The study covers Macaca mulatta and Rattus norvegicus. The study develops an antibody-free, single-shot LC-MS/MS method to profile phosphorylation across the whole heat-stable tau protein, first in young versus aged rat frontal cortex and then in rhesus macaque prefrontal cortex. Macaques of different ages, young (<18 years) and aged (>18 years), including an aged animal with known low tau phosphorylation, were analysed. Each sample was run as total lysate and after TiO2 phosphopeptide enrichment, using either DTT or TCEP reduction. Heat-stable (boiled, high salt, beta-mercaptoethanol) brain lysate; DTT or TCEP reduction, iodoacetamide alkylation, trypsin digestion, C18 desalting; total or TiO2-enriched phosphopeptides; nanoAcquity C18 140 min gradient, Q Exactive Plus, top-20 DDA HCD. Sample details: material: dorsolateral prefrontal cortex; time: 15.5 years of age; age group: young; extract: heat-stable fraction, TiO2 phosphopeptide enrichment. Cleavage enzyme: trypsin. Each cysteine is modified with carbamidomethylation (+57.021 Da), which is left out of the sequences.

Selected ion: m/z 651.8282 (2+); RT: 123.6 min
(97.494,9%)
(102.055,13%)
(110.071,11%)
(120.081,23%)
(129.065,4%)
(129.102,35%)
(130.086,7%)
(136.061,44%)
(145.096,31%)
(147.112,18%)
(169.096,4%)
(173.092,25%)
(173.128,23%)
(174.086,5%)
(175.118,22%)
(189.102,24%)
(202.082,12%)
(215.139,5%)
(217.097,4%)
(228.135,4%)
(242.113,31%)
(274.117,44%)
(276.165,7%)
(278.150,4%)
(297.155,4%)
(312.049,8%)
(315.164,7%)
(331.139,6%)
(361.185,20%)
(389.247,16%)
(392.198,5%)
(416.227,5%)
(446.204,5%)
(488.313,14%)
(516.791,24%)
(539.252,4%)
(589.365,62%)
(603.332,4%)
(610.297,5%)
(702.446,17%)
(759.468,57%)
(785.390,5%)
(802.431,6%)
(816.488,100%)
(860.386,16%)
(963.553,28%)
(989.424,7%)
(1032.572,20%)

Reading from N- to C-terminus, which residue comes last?
It is arginine (R).

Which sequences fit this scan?
TAS(ph)FGGITVLTR
Confidence: near certain

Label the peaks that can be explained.
120.081 [immonium F], 145.096 [a2], 173.092 [b2], 175.118 [y1], 215.139 [int. IT], 228.135 [int. GGI], 242.113 [b3-H3PO4], 276.165 [y2], 389.247 [y3], 446.204 [b5-H3PO4], 488.313 [y4], 516.791 [y10-H3PO4 2+], 589.365 [y5], 702.446 [y6], 759.468 [y7], 816.488 [y8], 963.553 [y9], 1032.572 [y10-H3PO4]

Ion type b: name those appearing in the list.
b2.

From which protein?
cAMP regulated phosphoprotein 21 (ARPP21, F7DCJ5, Macaca mulatta), residues 381 to 392 (shared; other genes: 3).

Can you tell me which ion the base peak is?
The peak at m/z 816.488 comes from y8, that is, the last 8 residues (GGITVLTR), charge 1+.